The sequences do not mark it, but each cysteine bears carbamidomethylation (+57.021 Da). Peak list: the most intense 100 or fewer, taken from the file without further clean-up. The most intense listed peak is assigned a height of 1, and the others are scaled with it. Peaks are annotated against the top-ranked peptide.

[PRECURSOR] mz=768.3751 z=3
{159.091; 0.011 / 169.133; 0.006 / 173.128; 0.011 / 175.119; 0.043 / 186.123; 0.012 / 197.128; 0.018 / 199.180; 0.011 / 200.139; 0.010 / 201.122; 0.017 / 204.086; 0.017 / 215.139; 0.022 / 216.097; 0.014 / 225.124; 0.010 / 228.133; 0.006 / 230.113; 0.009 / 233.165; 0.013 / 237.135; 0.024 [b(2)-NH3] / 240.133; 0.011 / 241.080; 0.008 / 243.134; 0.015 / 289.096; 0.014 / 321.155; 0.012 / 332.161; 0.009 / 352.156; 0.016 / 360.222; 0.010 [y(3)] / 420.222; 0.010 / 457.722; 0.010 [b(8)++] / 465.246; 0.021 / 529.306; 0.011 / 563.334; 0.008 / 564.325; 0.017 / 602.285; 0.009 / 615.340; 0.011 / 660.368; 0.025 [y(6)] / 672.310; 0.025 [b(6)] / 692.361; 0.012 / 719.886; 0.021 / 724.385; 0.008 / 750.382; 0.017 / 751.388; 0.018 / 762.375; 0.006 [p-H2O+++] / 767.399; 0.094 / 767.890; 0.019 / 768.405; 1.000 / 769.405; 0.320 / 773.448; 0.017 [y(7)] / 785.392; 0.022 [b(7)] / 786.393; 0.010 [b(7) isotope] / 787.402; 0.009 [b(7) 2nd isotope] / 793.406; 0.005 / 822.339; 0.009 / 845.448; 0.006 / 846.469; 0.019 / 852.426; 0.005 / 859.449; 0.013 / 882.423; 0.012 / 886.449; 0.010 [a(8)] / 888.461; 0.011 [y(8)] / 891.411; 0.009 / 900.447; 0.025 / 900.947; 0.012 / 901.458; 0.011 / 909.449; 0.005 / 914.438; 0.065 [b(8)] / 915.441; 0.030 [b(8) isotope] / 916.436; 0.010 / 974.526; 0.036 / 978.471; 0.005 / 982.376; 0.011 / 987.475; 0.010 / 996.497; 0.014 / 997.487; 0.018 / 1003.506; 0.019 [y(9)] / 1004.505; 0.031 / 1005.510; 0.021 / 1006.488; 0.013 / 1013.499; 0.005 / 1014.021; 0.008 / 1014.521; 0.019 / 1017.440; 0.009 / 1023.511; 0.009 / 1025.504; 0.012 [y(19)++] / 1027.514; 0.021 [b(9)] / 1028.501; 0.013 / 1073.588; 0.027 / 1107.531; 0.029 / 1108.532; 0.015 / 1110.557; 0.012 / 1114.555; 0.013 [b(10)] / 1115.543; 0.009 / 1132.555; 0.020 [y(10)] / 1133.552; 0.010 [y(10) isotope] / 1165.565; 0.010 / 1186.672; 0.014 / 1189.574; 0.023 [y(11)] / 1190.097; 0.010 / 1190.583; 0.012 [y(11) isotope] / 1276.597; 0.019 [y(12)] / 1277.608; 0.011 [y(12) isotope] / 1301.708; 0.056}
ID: RPSAEMIEISGEDDLSNVNVK - 99%
PTMs: none | Formula: C95H159N27O37S | Mass error: -3.3 ppm | Intensity explained: 15% | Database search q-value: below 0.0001 | Observed mass: 2302.103 Da

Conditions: Source organism: Nasonia vitripennis. Cleavage enzyme: trypsin. Instrument for these spectra: Q Exactive HF.